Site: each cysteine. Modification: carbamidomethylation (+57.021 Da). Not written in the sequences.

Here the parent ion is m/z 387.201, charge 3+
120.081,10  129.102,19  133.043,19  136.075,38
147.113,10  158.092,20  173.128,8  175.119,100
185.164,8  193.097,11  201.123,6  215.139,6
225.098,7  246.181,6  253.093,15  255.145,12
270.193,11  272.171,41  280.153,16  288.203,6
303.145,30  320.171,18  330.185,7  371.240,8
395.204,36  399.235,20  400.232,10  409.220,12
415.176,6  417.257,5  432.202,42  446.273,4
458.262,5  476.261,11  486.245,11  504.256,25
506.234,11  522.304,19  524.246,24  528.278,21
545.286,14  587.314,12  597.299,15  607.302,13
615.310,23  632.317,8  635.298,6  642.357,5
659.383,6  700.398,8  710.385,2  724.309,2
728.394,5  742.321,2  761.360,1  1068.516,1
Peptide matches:
1. RLEESLCPR (prob. 0.99)
Modifications: only the fixed ones; Elemental formula: C47H82N16O16S; Calculated mass: 1158.5815 Da; Intensity explained: 49%; Observed mass: 1158.581 Da; Stretches of unproven order: R1-L2
Fragment annotation:
| m/z | ion |
|---|---|
| 133.043 | imm(C(cam)) |
| 158.092 | y(1)-17 |
| 173.128 | int. SL-28 |
| 175.119 | y(1) |
| 201.123 | int. SL |
| 255.145 | y(2)-17 |
| 270.193 | b(2) |
| 272.171 | y(2) |
| 371.240 | a(3) |
| 399.235 | b(3) |
| 415.176 | y(3)-17 |
| 432.202 | y(3) |
| 528.278 | b(4) |
| 545.286 | y(4) |
| 587.314 | a(5) |
| 597.299 | b(5)-18 |
| 615.310 | b(5) |
| 632.317 | y(5) |
| 700.398 | a(6) |
| 710.385 | b(6)-18 |
| 728.394 | b(6) |
| 761.360 | y(6) |
Probably mixed in: YRPSMEGYR/3 at m/z 386.85, with b(2) 320.171, y(3) 395.204, b(4) 504.256, y(4) 524.246, b(5) 635.298, y(6) 742.321

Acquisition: The study covers Homo sapiens and Mus musculus. The proteins were cleaved with trypsin. The mass spectrometer was Orbitrap Exploris 480.